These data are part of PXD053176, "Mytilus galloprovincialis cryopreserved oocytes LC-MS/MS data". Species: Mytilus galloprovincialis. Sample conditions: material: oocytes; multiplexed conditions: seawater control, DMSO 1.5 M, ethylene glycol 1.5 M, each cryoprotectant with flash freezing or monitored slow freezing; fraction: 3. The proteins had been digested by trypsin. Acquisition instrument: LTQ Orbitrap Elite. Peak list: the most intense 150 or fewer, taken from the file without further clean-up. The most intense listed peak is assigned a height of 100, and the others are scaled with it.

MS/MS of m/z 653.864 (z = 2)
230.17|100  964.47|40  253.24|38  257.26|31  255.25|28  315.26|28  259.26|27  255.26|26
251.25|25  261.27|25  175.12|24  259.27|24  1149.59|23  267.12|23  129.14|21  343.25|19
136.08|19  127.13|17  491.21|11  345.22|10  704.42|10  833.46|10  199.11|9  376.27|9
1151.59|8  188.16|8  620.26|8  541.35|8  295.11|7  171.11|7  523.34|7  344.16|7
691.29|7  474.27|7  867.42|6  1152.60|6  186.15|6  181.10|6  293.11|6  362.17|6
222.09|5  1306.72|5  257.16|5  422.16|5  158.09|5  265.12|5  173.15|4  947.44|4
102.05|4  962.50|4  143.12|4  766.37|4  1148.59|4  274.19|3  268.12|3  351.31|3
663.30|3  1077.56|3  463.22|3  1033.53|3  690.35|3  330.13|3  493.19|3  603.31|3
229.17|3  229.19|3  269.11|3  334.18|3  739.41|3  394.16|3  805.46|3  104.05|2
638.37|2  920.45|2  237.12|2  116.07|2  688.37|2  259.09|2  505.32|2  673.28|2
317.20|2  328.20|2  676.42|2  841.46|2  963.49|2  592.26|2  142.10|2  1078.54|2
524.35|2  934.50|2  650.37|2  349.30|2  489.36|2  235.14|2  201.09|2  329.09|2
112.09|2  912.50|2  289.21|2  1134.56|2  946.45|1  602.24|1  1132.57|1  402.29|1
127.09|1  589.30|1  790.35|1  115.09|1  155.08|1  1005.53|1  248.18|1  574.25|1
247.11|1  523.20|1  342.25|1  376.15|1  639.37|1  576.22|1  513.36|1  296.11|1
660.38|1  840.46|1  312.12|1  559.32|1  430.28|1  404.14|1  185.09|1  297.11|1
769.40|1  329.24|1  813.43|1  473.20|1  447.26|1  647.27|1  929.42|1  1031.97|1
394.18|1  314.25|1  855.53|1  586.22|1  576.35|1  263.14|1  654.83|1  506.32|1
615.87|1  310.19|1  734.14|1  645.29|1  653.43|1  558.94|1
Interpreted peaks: 175.12 y1+ | 274.19 y2+ | 345.22 y3+ | 474.27 y4+ | 603.31 y5+ | 766.37 y6+ | 867.42 y7+ | 964.47 y8+ | 343.25 b1+ | 541.35 b3+ | 704.42 b4+ | 833.46 b5+ | 962.50 b6+ | 158.09 y1-NH3+ | 257.16 y2-NH3+ | 328.20 y3-NH3+ | 947.44 y8-NH3+ | 523.34 b3-H2O+ | 315.26 a1+ | 513.36 a3+ | 676.42 a4+ | 805.46 a5+ | 1306.72 parent+ | 312.12 internal EEA-H2O | 330.13 internal EEA | 344.16 internal PTY-H2O | 362.17 internal PTY | 376.15 internal TYE-H2O | 394.16 internal TYE | 404.14 internal YEE-H2O | 422.16 internal YEE | 491.21 internal PTYE | 493.19 internal YEEA | 523.20 internal TYEE | 620.26 internal PTYEE | 691.29 internal PTYEEA | 102.05 imm E | 112.09 imm R-NH3 | 136.08 imm Y | 230.17 cleaved tag | 127.13 reporter | 129.14 reporter | 524.35 b3-H2O+ iso1
Call: (+229.16)-LPTYEEAVR
Reliability: 99%
Could also be: nothing close
Elemental formula: C56[13C]4H96N13[15N]O18
Intensity explained: 47%
Bond coverage: 8 of 8
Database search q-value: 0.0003
Species: Mytilus galloprovincialis
Precursor neutral mass: 1305.713 Da
Stretches of unproven order: none